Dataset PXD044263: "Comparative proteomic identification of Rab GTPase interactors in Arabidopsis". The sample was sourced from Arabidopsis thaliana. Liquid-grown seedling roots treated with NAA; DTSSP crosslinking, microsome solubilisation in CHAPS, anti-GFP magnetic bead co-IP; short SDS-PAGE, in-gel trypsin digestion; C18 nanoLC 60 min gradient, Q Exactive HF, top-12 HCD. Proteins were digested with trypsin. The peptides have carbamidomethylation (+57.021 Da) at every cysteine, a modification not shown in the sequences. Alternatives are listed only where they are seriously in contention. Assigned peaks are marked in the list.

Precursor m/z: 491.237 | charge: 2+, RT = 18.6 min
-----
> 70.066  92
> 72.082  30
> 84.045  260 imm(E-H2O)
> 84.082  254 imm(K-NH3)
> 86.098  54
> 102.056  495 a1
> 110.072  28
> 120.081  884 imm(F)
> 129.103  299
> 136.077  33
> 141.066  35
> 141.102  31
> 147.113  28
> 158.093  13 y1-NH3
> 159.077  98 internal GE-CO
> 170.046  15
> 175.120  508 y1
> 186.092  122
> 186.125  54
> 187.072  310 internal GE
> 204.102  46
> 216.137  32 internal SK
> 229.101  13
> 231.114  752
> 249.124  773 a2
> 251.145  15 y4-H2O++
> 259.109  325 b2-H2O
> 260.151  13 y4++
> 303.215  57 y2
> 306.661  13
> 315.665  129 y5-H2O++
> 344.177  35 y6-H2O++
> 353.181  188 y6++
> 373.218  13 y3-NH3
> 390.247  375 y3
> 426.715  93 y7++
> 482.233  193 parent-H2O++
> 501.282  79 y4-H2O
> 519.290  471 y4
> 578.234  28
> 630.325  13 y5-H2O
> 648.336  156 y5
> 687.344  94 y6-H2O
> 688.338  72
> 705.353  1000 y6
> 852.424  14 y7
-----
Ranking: {"EFGEESKR": 0.99}
Mods: none
Chemical formula: C41H64N12O16
Calculated mass: 980.4563 Da
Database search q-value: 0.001
Measured neutral mass: 980.459 Da
Order not shown by the fragments: none